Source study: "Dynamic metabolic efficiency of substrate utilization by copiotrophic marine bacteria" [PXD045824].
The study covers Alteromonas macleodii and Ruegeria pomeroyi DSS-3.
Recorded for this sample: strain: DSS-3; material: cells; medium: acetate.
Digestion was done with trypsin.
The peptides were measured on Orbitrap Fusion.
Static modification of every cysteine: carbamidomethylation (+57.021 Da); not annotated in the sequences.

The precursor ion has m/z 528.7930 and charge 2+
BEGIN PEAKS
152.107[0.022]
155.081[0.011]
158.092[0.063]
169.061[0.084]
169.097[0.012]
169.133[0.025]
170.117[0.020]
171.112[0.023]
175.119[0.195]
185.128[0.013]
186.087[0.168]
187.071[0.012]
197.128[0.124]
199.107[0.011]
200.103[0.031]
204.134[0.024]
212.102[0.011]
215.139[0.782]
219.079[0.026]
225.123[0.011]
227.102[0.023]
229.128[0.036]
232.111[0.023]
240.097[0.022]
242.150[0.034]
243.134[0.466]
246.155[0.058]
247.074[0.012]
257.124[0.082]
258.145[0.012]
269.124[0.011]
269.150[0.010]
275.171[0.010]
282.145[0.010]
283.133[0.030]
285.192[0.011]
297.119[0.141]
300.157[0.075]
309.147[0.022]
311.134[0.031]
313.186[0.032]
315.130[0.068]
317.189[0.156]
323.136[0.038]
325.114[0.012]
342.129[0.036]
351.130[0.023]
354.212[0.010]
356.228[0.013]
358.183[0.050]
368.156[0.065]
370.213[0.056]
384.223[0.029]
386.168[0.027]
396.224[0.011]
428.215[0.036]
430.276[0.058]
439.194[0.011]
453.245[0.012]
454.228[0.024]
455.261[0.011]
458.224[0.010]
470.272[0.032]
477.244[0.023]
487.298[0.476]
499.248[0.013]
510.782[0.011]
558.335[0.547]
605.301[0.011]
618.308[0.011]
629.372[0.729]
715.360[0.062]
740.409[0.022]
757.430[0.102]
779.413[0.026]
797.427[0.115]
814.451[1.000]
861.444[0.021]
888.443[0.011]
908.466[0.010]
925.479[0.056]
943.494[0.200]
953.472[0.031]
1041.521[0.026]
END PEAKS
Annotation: y(9)+ 814.451, a(2)+ 215.139, y(7)+ 629.372, y(6)+ 558.335, y(5)+ 487.298, b(2)+ 243.134, y(10)+ 943.494, y(1)+ 175.119, internal GQ 186.087, y(3)+ 317.189, internal EGQ-H2O 297.119, y(9)-NH3+ 797.427, y(8)+ 757.430, internal EG-H2O 169.061, internal GQA 257.124, b(3)+ 300.157, internal EGQ 315.130, y(1)-NH3+ 158.092, y(4)+ 430.276, y(2)+ 246.155, y(10)-H2O+ 925.479, y(2)-NH3+ 229.128, b(4)+ 428.215, internal AGL 242.150, y(5)-NH3+ 470.272, internal AAGL 313.186, internal QA 200.103, internal EGQA 386.168, internal GL 171.112, y(8)-NH3+ 740.409, internal LA 185.128, b(5)+ 499.248, internal EG 187.071, b(2)-H2O+ 225.123, b(3)-H2O+ 282.145
Plausible peptides: {"LEGQAAGLAAR": 0.99}
Mods: none
Chemical formula: C44H77N15O15
Precursor mass error: -0.9 ppm
Taxon: Ruegeria pomeroyi
Neutral mass: 1055.571 Da
Residues whose order the peaks leave open: none